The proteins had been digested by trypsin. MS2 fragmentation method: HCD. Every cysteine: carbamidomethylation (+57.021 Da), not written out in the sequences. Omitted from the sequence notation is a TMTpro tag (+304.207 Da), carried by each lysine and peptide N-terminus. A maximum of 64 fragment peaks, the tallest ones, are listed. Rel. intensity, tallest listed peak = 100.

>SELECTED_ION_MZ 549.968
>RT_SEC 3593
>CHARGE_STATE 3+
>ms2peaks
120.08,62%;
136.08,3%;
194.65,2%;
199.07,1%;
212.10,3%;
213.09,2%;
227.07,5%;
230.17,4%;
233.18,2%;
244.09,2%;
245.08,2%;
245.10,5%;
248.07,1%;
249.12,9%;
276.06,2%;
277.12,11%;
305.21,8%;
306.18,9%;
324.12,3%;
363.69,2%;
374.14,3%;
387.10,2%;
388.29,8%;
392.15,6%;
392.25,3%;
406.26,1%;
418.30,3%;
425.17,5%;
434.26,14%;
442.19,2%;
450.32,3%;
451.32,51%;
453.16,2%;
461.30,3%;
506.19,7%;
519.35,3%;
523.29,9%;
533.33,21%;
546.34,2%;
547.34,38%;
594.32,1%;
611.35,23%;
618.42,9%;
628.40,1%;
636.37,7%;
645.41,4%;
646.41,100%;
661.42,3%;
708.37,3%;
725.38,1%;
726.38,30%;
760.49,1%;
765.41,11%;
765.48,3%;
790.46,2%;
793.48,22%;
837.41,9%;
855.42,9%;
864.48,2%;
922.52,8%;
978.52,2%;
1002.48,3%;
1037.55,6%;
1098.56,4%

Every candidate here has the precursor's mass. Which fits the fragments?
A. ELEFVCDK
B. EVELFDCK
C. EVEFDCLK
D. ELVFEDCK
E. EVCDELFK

Result: D, ELVFEDCK. Matching b and y ions: 6 for A, 9 for B, 3 for C, 13 for D and 3 for E.

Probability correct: 99%
Peaks accounted for: y1 451.32; y2 611.35; y2(2+) 306.18; y3 726.38; y3(2+) 363.69; y4 855.42; y5 1002.48; b1 434.26; b2 547.34; b3 646.41; b4 793.48; b5 922.52; b6 1037.55; y2-17 594.32; y3-18 708.37; y4-18 837.41; b3-18 628.40; a1 406.26; a2 519.35; a3 618.42; a4 765.48; internal-ED-18 227.07; internal-ED 245.08; internal-DC-28 248.07; internal-FE-28 249.12; internal-DC 276.06; internal-FE 277.12; internal-FED-18 374.14; internal-FED 392.15; imm F 120.08; intact tag 305.21